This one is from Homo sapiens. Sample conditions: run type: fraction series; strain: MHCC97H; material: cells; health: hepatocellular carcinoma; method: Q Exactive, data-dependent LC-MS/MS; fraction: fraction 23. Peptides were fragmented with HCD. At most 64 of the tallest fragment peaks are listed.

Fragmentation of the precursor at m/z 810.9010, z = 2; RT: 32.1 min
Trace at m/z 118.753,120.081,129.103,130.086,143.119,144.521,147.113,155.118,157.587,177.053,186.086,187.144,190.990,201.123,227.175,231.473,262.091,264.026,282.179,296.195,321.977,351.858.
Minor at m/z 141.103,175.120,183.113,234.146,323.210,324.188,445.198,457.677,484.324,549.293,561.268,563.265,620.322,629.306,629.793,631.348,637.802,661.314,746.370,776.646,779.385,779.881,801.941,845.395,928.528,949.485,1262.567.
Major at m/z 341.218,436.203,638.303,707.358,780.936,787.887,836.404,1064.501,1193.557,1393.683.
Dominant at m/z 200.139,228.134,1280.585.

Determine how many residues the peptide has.
Number of residues: 15.

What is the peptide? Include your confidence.
NLISEDIESAISDSK
Posterior probability: 99%

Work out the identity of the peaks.
129.103 y(1)-H2O, 130.086 y(1)-NH3, 147.113 y(1), 183.113 internal-IS-H2O, 200.139 a(2), 201.123 internal-IS, 227.175 internal-LI, 228.134 b(2), 234.146 y(2), 323.210 b(3)-H2O, 324.188 b(3)-NH3, 341.218 b(3), 436.203 y(4), 549.293 y(5), 620.322 y(6), 707.358 y(7), 836.404 y(8), 949.485 y(9), 1064.501 y(10), 1193.557 y(11), 1262.567 y(12)-H2O, 1280.585 y(12), 1393.683 y(13)

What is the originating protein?
Epidermal growth factor receptor kinase substrate 8 (EPS8, Q12929), residues 174 to 188.

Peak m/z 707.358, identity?
The peak at m/z 707.358 comes from y(7), that is, the last 7 residues (SAISDSK), charge 1+.